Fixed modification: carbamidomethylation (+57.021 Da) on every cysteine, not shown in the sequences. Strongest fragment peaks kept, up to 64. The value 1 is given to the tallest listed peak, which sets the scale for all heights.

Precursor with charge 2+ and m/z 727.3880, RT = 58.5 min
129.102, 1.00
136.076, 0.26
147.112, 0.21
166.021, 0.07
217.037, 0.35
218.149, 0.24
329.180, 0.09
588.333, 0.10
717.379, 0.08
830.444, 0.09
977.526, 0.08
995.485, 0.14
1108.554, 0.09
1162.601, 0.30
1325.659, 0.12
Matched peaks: y1 +K 147.112; y2 +A 218.149; y5 +ELQ 588.333; y6 +E 717.379; y8 +FL 977.526; y11 +GGA 1162.601; y12 +Y 1325.659; b9 995.485; b10 +L 1108.554; y1-H2O 129.102; y3-NH3 329.180; immonium Y 136.076
Peptide: KYGGAFLEELQAK, 99%
Molecular formula: C67H104N16O20
Theoretical neutral mass: 1452.7613 Da
Error: +0.1 ppm
Observed mass: 1452.761 Da
Peptide ends: one end was not made by the enzyme

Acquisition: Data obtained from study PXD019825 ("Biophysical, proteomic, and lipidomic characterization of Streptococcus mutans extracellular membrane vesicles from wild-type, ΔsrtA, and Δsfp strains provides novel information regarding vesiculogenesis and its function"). Taxon: Streptococcus mutans serotype C. The sample: material: cytoplasmic membrane; medium: Terleckyj defined medium; genotype: srtA deletion. enzyme=trypsin. These spectra were measured on Q Exactive HF.